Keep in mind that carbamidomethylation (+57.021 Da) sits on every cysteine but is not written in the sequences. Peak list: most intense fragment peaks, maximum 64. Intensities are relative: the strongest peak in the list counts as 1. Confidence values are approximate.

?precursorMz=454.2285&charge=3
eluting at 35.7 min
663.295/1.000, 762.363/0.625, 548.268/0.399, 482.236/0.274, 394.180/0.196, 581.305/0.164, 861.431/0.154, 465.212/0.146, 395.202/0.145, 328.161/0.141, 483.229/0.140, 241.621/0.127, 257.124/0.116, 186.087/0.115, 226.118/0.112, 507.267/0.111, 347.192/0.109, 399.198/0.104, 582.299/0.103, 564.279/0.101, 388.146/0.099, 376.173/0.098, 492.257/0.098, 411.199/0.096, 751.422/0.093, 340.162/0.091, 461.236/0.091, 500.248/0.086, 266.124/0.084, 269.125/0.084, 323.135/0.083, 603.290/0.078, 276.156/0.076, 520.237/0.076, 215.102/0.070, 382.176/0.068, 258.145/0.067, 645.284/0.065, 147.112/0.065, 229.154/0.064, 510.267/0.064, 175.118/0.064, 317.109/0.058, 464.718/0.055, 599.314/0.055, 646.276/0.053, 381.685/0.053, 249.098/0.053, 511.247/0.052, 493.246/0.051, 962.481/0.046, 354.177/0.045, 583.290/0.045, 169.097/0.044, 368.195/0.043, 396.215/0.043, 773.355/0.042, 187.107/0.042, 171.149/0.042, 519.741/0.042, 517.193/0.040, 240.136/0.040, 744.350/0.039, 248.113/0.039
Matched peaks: y(1) +K (147.112), y(2) +E (276.156), y(3) +A (347.192), y(4) +N (461.236), y(5) +S (548.268), y(6) +D (663.295), y(7) +V (762.363), y(7)^2 (381.685), y(8) +V (861.431), y(9) +T (962.481), b(4) (328.161), b(5) +A (399.198), b(6) +T (500.248), b(7) +V (599.314), y(2)-18 (258.145), y(5)-17^2 (266.124), y(6)-18 (645.284), y(7)-18 (744.350), b(5)-17 (382.176), b(6)-18 (482.236), b(7)-18 (581.305), int(AN) (186.087), int(VD-28) (187.107), int(VD) (215.102), int(AAN) (257.124), int(DSN) (317.109), int(DSNA) (388.146)
Best match: AAANATVVDSNAEK - 99%
Modifications: none
Formula: C55H93N17O23
Error: +0.5 ppm
Explained intensity: 60%
Bonds covered: 10 of 13
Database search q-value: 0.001
Cleavage: one end was not made by the enzyme

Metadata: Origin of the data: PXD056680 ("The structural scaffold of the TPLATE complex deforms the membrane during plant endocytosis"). Organism of origin: Arabidopsis thaliana. Digestion protease: trypsin.